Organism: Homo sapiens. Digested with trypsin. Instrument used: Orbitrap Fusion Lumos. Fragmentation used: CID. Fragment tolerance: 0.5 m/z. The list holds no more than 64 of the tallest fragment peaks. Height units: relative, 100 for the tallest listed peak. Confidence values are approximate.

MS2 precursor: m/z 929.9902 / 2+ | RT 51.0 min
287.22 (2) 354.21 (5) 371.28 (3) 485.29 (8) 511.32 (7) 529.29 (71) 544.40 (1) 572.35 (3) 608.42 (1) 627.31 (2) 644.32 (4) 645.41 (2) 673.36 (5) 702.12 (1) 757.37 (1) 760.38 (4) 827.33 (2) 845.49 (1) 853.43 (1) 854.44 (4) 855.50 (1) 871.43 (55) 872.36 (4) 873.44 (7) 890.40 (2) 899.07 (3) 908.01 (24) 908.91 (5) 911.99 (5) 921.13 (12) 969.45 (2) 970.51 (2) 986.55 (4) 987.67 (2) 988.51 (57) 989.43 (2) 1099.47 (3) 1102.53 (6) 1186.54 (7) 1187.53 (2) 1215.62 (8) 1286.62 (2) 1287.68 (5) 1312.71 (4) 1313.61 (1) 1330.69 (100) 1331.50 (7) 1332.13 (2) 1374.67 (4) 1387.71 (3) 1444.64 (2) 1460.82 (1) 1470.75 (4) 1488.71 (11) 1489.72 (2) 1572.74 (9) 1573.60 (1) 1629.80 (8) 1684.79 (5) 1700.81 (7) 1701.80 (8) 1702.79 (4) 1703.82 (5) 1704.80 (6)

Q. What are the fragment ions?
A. {"y3 +PVR": 371.28, "y5 +GT": 529.29, "y6 +D": 644.32, "y7 +I": 757.37, "y8 +N": 871.43, "y9 +D": 986.55, "y10 +I": 1099.47, "y11 +S": 1186.54, "y12 +T": 1287.68, "y13 +S": 1374.67, "y15 +PT": 1572.74, "b1 +[+229.1629]-G": 287.22, "b3 +PT": 485.29, "b4 +S": 572.35, "b5 +T": 673.36, "b6 +S": 760.38, "b7 +I": 873.44, "b8 +D": 988.51, "b9 +N": 1102.53, "b10 +I": 1215.62, "b11 +D": 1330.69, "b12 +G": 1387.71, "b13 +T": 1488.71, "b15 +PV": 1684.79, "y3-NH3": 354.21, "y5-H2O": 511.32, "y6-NH3": 627.31, "y8-H2O": 853.43, "y8-NH3": 854.44, "y9-NH3": 969.45, "b8-H2O": 970.51, "b11-H2O": 1312.71, "b13-H2O": 1470.75, "parent-H2O^2+": 921.13, "y8 isotope": 872.36, "y9 isotope": 987.67, "b8 isotope": 989.43, "y11 isotope": 1187.53, "b11 isotope": 1331.50, "b13 isotope": 1489.72, "y15 isotope": 1573.60}

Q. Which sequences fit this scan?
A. [+229.1629]-GPTSTSIDNIDGTPVR
Match probability: 99%

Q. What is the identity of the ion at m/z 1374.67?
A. The m/z 1374.67 peak is y13, meaning the last 13 residues (STSIDNIDGTPVR), charge 1+.

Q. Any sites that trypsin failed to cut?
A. Missed cleavages: none.

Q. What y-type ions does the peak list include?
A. y3, y5, y6, y7, y8, y9, y10, y11, y12, y13 and y15.

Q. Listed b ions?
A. b1, b3, b4, b5, b6, b7, b8, b9, b10, b11, b12, b13 and b15.